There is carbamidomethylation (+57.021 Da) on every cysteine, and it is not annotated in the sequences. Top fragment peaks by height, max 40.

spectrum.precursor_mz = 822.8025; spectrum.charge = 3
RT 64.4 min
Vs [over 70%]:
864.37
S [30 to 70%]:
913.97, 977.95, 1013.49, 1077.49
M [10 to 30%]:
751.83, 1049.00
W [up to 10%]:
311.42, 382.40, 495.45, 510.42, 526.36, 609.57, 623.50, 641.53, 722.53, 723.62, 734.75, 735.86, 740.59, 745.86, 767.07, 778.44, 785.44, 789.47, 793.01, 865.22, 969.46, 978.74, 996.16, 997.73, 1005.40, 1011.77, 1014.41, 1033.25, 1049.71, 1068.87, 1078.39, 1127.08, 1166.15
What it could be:
1. LTVGAAQVPAQLLVGALRVLAYSR | 90%
Explained intensity: 82%; Organism: Homo sapiens; Precursor neutral mass: 2465.386 Da; Residues whose order the peaks leave open: L1-T2, G4-A5, A6-Q7, P9-R24
Fragment matches: b6-H2O (495.45); b8-H2O (722.53); b8 (740.59); y22^3 (751.83); y16^2 (864.37); y17^2 (913.97); y8 or y18^2 (977.95); y19^2 (1013.49); y20^2 or y9 (1049.00); y21^2 (1077.49); y22^2 (1127.08)

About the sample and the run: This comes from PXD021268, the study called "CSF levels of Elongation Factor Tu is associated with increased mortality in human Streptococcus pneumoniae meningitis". The sample was sourced from Homo sapiens. Conditions of this sample: material: cerebrospinal fluid; clinical group: pneumococcal meningitis; time: hospital admission, before antibiotics. enzyme=trypsin. Tandem mass spectra were obtained on LTQ Orbitrap by means of CID fragmentation. Low-resolution MS/MS; allow 0.5 m/z on fragment masses.